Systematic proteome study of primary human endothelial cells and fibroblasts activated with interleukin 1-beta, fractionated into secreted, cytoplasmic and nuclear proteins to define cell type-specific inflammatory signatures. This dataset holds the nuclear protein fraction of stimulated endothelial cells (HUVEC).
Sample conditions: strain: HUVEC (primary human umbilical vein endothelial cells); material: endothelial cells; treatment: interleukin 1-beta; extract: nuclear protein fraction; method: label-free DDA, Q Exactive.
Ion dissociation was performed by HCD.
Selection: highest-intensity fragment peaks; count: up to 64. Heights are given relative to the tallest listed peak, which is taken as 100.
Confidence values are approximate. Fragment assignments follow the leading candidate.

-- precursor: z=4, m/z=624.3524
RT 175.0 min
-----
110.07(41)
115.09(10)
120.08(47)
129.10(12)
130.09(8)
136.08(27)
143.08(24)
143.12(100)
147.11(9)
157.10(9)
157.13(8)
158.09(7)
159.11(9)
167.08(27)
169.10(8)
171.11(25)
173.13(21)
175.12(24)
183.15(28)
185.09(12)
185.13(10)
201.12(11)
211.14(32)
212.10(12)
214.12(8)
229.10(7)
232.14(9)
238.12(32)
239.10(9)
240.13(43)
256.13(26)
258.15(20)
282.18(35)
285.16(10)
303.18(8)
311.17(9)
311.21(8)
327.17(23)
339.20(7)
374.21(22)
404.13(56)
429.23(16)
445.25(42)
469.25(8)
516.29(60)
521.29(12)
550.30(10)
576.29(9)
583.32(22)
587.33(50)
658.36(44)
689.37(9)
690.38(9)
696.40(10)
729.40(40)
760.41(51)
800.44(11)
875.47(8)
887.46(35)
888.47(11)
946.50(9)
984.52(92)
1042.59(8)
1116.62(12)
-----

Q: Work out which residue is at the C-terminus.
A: Arginine, R.

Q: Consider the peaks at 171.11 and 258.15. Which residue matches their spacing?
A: A difference of 87.04 is observed; it matches serine (S), residue mass 87.03.

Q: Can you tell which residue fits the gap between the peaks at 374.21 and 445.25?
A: The match is alanine (A): gap 71.04, residue mass 71.04.

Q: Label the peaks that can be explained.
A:
175.12 y1
232.14 y2
303.18 y3
374.21 y4
445.25 y5
516.29 y6
587.33 y7
658.36 y8
729.40 y9
800.44 y10
887.46 y11
984.52 y12
171.11 b2
258.15 b3
1116.62 b12
158.09 y1-NH3
240.13 b3-H2O
339.20 b4-H2O
550.30 b6-H2O
143.12 a2
115.09 int. AA-CO
143.08 int. AA
157.10 int. PS-CO
157.13 int. AL-CO
167.08 int. PS-H2O
169.10 int. AP
173.13 int. LS-CO
183.15 int. PL-CO
185.09 int. PS
185.13 int. AL
201.12 int. LS
211.14 int. PL
212.10 int. PN
214.12 int. NV
238.12 int. PSA-H2O
256.13 int. PSA
282.18 int. LAP
285.16 int. AAAA
311.17 int. VPN
327.17 int. PSAA
576.29 int. PNVHGA
110.07 H immonium

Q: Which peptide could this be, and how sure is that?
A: GLSVPNVHGALAPLAIPSAAAAAAAAGR
Assignment confidence: secure

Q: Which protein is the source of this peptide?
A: Polypyrimidine tract-binding protein 1 (PTBP1, P26599), residues 324 to 351.